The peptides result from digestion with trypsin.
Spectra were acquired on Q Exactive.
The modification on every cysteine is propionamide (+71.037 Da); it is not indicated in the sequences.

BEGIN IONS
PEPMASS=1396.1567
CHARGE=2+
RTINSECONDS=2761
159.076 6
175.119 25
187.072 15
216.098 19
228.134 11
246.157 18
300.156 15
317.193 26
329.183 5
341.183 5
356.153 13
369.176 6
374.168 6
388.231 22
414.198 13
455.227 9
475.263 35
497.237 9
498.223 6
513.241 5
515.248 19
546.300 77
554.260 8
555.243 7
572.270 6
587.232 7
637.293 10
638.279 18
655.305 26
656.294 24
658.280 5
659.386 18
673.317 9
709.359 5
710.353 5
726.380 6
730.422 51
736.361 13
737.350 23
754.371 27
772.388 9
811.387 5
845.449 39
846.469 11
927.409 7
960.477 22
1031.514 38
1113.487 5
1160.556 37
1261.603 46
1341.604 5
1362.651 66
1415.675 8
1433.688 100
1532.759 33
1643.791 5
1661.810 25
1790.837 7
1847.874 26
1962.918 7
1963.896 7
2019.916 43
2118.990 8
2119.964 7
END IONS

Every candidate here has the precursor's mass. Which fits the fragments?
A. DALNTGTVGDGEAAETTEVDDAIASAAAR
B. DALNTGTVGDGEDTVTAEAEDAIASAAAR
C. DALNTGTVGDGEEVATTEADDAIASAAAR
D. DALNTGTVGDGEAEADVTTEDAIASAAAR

Answer: C

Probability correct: 0.99
Assignments: a2 = 159.076 | y1 = 175.119 | b2 = 187.072 | internal-NT = 216.098 | internal-LN = 228.134 | y2 = 246.157 | b3 = 300.156 | y3 = 317.193 | internal-LNT = 329.183 | internal-NTGT = 374.168 | y4 = 388.231 | b4 = 414.198 | y5 = 475.263 | b5-H2O = 497.237 | b5-NH3 = 498.223 | b5 = 515.248 | y6 = 546.300 | b6-H2O = 554.260 | b6-NH3 = 555.243 | b6 = 572.270 | b7-H2O = 655.305 | b7-NH3 = 656.294 | y7 = 659.386 | b7 = 673.317 | y8 = 730.422 | b8-H2O = 754.371 | b8 = 772.388 | y9 = 845.449 | b10-NH3 = 927.409 | y10 = 960.477 | y11 = 1031.514 | y12 = 1160.556 | y13 = 1261.603 | y14 = 1362.651 | y15-H2O = 1415.675 | y15 = 1433.688 | y16 = 1532.759 | y17-H2O = 1643.791 | y17 = 1661.810 | y18 = 1790.837 | y19 = 1847.874 | y21 = 2019.916 | y22 = 2118.990